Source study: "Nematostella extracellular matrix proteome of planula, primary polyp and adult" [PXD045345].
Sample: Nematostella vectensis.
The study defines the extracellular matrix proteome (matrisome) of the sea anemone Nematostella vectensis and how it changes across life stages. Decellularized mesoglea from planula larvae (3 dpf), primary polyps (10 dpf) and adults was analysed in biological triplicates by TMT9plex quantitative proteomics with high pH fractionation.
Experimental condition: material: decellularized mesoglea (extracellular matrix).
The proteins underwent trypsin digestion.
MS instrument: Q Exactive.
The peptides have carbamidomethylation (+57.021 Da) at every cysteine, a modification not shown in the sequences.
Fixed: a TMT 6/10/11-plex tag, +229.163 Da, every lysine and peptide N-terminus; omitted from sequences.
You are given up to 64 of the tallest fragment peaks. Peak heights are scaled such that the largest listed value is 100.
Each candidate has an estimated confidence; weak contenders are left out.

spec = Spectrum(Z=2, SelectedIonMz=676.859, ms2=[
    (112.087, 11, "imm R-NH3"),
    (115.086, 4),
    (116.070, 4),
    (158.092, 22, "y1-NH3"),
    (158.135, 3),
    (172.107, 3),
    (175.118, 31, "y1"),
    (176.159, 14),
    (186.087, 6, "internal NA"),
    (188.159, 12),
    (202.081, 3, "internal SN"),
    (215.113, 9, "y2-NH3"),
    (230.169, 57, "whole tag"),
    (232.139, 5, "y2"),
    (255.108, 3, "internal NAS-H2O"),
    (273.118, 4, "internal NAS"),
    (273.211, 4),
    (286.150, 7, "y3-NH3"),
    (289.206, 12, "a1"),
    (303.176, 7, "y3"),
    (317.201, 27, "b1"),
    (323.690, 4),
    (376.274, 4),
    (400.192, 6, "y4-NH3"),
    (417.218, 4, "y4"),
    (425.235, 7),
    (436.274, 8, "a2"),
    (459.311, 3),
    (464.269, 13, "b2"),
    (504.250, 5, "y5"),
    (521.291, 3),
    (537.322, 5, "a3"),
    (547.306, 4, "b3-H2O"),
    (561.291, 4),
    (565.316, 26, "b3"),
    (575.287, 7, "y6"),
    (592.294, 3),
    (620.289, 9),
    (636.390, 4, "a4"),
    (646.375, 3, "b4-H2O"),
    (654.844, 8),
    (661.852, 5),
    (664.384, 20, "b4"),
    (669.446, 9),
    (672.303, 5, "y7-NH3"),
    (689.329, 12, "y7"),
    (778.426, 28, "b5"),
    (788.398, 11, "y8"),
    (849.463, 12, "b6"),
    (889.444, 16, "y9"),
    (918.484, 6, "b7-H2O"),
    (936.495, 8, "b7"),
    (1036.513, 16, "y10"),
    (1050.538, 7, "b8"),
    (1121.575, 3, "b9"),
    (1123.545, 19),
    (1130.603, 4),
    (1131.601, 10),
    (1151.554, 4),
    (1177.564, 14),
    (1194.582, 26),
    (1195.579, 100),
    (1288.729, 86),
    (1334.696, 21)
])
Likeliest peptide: SFTVNASNAGR 99%
PTMs: only the fixed ones | Molecular formula: C54[13C]4H94N17[15N]O19 | Share of listed intensity explained: 53% | Backbone bonds with an ion: 10 of 10 | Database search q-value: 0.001 | Neutral mass: 1351.703 Da | Residues the ladder does not order: none